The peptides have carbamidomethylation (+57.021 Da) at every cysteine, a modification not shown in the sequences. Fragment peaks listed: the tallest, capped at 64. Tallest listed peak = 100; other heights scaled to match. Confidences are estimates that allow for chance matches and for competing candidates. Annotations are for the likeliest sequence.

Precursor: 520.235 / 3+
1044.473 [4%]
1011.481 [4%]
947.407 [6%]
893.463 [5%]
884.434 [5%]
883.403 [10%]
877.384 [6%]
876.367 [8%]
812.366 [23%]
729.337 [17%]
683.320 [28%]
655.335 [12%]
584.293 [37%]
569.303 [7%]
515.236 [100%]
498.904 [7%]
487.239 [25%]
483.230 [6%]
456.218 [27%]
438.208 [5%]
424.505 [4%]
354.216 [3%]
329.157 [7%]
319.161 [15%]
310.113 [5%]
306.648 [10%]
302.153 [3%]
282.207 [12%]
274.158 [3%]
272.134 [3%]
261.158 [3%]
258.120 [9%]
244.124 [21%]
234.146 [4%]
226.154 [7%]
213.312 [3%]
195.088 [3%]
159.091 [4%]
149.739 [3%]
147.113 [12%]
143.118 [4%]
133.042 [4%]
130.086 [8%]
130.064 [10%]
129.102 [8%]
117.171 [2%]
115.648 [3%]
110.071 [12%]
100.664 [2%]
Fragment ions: 110.07 [immonium H], 129.10 [y1-18], 130.09 [y1-17], 133.04 [immonium C(cam)], 147.11 [y1], 159.09 [immonium W], 195.09 [HG internal], 258.12 [b4^2], 272.13 [b2], 306.65 [b5^2], 310.11 [HGD internal], 319.16 [y3], 329.16 [b3], 438.21 [y4-18], 456.22 [y4], 487.24 [a4], 498.90 [parent-64^3], 515.24 [b4], 569.30 [y5], 655.34 [a6], 683.32 [b6], 729.34 [y6], 812.37 [y7-64], 876.37 [y7], 883.40 [y8-64], 947.41 [y8], 1044.47 [y9]
Leading candidate: RDGWPAM(ox)CIHGDK [very strong]
Modifications: oxidation on M7
Calculated monoisotopic mass: 1557.6817 Da
Intensity explained: 72%
Backbone bonds with an ion: 10 of 12
Neutral mass: 1557.683 Da
Order not shown by the fragments: R1-D2, G11-D12

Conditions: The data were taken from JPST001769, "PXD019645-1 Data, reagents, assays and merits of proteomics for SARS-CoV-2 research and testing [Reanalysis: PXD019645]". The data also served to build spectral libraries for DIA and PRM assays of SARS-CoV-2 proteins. Proteins were proteolysed with trypsin. MS instrument: Orbitrap Fusion Lumos.